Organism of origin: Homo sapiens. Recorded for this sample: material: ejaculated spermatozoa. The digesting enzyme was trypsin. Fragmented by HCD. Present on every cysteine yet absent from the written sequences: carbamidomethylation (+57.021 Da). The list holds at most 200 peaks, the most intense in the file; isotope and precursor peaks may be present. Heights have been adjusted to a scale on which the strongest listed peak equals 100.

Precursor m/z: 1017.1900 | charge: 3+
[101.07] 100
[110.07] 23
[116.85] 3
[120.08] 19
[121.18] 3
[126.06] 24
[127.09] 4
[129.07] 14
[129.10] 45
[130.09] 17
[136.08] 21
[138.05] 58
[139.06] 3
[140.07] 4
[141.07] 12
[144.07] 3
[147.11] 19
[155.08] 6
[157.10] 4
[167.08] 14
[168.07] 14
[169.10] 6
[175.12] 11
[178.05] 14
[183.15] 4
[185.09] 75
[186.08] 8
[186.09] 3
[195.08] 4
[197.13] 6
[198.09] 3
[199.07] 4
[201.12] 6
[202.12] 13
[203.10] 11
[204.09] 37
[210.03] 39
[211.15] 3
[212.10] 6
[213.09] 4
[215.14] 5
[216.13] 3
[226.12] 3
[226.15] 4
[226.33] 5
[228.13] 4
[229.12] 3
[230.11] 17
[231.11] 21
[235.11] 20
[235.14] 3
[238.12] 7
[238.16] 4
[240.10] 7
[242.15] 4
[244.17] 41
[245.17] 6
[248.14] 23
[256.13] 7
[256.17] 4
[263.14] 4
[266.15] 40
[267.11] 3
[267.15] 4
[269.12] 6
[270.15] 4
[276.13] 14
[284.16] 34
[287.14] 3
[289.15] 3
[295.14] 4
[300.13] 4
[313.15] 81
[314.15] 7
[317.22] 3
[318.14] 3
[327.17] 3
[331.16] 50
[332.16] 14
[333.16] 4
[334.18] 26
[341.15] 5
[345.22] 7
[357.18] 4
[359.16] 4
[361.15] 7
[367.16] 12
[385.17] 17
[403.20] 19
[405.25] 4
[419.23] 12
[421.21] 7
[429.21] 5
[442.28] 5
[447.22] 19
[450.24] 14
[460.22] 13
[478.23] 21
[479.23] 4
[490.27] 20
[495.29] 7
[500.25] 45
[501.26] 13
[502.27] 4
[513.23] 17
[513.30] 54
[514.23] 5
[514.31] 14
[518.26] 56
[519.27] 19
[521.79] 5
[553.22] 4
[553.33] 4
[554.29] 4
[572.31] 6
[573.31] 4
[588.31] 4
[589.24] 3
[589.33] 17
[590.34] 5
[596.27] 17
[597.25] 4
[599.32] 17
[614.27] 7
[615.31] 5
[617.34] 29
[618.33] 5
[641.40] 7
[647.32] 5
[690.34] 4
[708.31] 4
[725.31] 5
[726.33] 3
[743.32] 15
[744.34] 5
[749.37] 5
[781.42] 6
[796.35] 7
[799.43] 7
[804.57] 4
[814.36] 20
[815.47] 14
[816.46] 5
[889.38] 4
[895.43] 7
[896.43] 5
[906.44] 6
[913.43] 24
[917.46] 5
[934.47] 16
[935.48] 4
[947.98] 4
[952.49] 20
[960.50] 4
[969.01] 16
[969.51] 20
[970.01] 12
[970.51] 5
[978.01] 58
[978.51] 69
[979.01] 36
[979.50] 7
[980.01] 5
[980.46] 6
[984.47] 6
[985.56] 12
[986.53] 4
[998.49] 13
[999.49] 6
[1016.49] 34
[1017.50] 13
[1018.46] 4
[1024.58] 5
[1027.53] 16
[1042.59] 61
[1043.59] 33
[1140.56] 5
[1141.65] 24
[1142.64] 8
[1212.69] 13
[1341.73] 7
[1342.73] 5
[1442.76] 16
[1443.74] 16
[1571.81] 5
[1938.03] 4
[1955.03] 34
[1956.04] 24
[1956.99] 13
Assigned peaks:
147.11,y1 +K
244.17,y2 +P
345.22,y3 +T
513.30,y5 +PA
641.40,y6 +K
815.47,y8 +SS
985.56,y10 +GL
1042.59,y11 +G
521.79,y11++
1141.65,y12 +V
1212.69,y13 +A
1341.73,y14 +E
1442.76,y15 +T
1955.03,y20
978.01,y20++
1027.53,y21++ +V
203.10,b2 +TT
331.16,b3 +Q
478.23,b4 +F
129.10,y1-H2O
130.09,y1-NH3
226.15,y2-H2O
495.29,y5-H2O
1024.58,y11-H2O
969.01,y20-H2O++
185.09,b2-H2O
313.15,b3-H2O
460.22,b4-H2O
906.44,b8-H2O
450.24,a4
228.13,AVG internal
238.12,PGT-H2O internal
256.13,PGT internal
266.15,PSV-H2O internal
270.15,PAT internal
284.16,PSV internal
314.15,FPS-H2O internal
332.16,FPS internal
334.18,VYA internal
341.15,TEQ-H2O internal
357.18,EAVG internal
359.16,TEQ internal
385.17,PGTE internal
421.21,SVYA internal
447.22,PSVY internal
513.23,PGTEQ internal
518.26,PSVYA internal
614.27,PGTEQT internal
101.07,imm. Q
120.08,imm. F
136.08,imm. Y
245.17,y2 isotope
267.15,PSV-H2O internal isotope
333.16,FPS internal isotope
479.23,b4 isotope
514.23,PGTEQ internal isotope
514.31,y5 isotope
519.27,PSVYA internal isotope
969.51,y20-H2O++ isotope
970.01,y20-H2O++ 2nd isotope
970.51,y20-H2O++ 3rd isotope
978.51,y20++ isotope
979.01,y20++ 2nd isotope
979.50,y20++ 3rd isotope
1043.59,y11 isotope
1342.73,y14 isotope
1956.04,y20 isotope
Peptide candidates:
1. TTQFPSVYAVPGTEQTEAVGGLSSKPATPK via the M+1 peak	90%
Mods: none
Formula: C135H214N34O46
Explained intensity: 56%
Bond coverage: 17 of 29
Protein: Calcium-binding tyrosine phosphorylation-regulated protein (CABYR, O75952)
Protein's organism: Homo sapiens
Precursor neutral mass: 3048.548 Da (M+1 peak)
Residues the ladder does not order: P5-A9, P11-Q15, G21-L22, P26-A27